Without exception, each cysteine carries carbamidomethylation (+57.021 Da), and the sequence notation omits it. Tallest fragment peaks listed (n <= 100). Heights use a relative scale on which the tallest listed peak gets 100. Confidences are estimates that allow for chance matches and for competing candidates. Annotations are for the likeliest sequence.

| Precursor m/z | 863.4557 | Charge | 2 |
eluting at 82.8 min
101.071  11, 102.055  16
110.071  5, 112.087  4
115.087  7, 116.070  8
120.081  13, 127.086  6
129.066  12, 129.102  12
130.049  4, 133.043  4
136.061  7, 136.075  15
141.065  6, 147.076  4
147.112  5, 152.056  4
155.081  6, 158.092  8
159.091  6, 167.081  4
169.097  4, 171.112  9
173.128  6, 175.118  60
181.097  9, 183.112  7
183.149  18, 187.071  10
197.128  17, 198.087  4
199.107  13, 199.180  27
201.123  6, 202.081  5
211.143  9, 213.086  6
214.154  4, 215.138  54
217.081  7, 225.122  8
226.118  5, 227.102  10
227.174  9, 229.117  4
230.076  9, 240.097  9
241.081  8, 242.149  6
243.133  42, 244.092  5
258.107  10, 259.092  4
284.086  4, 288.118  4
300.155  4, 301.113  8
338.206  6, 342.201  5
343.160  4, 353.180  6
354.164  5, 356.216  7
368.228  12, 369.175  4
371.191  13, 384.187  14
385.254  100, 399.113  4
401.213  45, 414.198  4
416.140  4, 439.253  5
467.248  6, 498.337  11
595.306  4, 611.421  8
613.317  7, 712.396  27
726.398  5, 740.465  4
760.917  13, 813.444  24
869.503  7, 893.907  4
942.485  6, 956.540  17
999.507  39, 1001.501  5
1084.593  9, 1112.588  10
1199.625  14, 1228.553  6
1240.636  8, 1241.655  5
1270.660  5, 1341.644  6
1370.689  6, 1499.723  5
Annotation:
y(3)	385.254
y(1)	175.118
a(2)	199.180
y(8)	956.540
Imm-E	102.055
y(10)	1199.625
y(3)-NH3	368.228
Imm-Q	101.071
y(4)	498.337
b(2)	227.174
y(9)	1084.593
y(1)-NH3	158.092
y(5)	611.421
int. DNA	301.113
y(7)	869.503
b(12)	1341.644
b(11)	1228.553
y(13)	1499.723
y(11)	1270.660
b(3)	342.201
int. LDNA	414.198
int. LDN	343.160
y(6)	740.465
int. DNAD	416.140
Imm-R-NH3	112.087
Proposed sequence: ILDNADQSEELIPIR (near certain)
Modified residues: none
Chemical formula: C74H124N20O27
Explained intensity: 33%
Backbone bonds with an ion: 12 of 14
From protein: BMA-SNFC-5 (bma-snfc-5, A0A0J9Y1C7)
Position in protein: 174-188
Organism: Brugia malayi
Likely also present: EILEQLGETPTLPER (2+), giving b(2) 243.133, b(3) 356.216, y(3) 401.213, b(5) 613.317, y(6) 712.396, b(6) 726.398, y(7) 813.444, y(8) 942.485, y(9) 999.507, y(10) 1112.588

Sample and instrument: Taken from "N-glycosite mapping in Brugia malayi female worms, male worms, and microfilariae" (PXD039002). In terms of species, the sample is from Brugia malayi. Recorded for this sample: material: microfilariae; time: microfilariae; treatment: PNGase F deglycosylation in 18O water; extract: total tryptic peptides (no enrichment). Enzymatic digestion was performed using trypsin. Precursors were fragmented using HCD; instrument: Q Exactive.